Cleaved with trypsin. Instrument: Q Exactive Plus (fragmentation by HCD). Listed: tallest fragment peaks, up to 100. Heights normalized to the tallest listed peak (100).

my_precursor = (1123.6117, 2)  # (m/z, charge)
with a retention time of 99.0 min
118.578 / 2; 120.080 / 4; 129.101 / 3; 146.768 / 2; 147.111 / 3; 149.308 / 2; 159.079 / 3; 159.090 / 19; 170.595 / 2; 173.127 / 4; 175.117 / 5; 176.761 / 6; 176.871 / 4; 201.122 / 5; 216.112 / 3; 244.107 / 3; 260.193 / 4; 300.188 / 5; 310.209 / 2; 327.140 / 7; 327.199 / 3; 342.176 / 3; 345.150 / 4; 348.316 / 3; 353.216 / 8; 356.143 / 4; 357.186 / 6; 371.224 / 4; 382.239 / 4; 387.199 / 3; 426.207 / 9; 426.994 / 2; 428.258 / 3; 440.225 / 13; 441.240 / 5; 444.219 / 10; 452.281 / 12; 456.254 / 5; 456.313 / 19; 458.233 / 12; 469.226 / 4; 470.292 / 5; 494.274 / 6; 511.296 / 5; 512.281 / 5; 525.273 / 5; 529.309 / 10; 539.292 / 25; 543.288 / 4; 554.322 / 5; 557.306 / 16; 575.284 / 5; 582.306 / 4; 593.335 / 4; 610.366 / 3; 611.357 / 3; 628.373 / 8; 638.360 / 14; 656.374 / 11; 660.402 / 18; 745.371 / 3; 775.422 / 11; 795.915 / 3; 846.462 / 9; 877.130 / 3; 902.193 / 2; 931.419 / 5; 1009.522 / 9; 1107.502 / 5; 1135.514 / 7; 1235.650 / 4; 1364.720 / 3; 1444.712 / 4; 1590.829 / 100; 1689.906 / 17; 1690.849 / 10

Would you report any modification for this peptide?
No, none.

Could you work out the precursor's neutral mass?
2245.209 Da, the result of (m/z minus 1.00728) times 2.

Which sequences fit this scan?
LGWTVVPEELLYADGFPVIK
How sure: 0.99
Not ruled out: none in contention

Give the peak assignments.
120.08 = immonium F, 129.10 = y1-H2O, 147.11 = y1, 159.09 = immonium W, 173.13 = int. TV-CO, 201.12 = int. TV, 216.11 = int. GW-CO, 244.11 = int. GW, 260.19 = y2, 300.19 = int. TVV, 310.21 = int. PVI, 327.14 = int. GWT-H2O, 345.15 = int. GWT, 356.14 = int. PEE, 357.19 = b3, 387.20 = int. WTV, 440.23 = b4-H2O, 444.22 = int. GWTV, 456.31 = y4, 458.23 = b4, 469.23 = int. PEEL, 529.31 = a5, 539.29 = b5-H2O, 557.31 = b5, 582.31 = int. PEELL, 628.37 = a6, 638.36 = b6-H2O, 656.37 = b6, 660.40 = y6, 745.37 = int. PEELLY, 775.42 = y7, 795.92 = y14²⁺, 846.46 = y8, 1009.52 = y9, 1364.72 = y12, 1590.83 = y14, 1689.91 = y15

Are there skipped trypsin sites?
Missed sites: 0.

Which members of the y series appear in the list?
y1, y2, y4, y6, y7, y8, y9, y12, y14 and y15.

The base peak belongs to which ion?
m/z 1590.829: y14, the last 14 residues (PEELLYADGFPVIK), charge 1+.

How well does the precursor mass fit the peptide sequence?
The calculated value is m/z 1123.6090, and the resulting error is +2.4 ppm.